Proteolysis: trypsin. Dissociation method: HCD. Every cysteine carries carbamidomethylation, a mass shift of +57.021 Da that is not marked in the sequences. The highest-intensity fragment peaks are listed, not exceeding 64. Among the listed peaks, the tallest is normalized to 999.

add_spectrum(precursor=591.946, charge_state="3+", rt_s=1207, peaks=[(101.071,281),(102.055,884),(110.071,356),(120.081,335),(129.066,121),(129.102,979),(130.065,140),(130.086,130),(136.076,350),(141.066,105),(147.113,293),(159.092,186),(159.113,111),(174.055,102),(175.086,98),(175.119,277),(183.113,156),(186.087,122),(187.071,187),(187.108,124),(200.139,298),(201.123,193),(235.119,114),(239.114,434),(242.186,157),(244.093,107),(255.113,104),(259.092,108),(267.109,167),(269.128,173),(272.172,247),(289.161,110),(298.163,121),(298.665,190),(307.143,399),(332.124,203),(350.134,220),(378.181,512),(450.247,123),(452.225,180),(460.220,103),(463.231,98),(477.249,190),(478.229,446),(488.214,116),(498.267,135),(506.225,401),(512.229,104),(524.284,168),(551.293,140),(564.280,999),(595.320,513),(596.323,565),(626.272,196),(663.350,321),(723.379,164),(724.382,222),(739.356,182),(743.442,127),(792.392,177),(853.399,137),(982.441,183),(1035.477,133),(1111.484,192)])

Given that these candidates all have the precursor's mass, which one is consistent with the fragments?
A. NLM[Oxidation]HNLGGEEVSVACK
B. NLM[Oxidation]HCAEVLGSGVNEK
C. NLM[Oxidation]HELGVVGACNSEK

Option A, NLM[Oxidation]HNLGGEEVSVACK.

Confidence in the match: 90%
Competing matches: NLMH[Oxidation]NLGGEEVSVACK - 10%
Peak annotations for the leading candidate: 147.113 y1; 307.143 y2; 378.181 y3; 477.249 y4; 564.280 y5; 663.350 y6; 792.392 y7; 1035.477 y10; 512.229 b4; 626.272 b5; 739.356 b6; 853.399 b8; 982.441 b9; 1111.484 b10; 129.102 y1-H2O; 130.086 y1-NH3; 460.220 y4-NH3; 200.139 a2; 244.093 int(GGE); 102.055 immonium E; 110.071 immonium H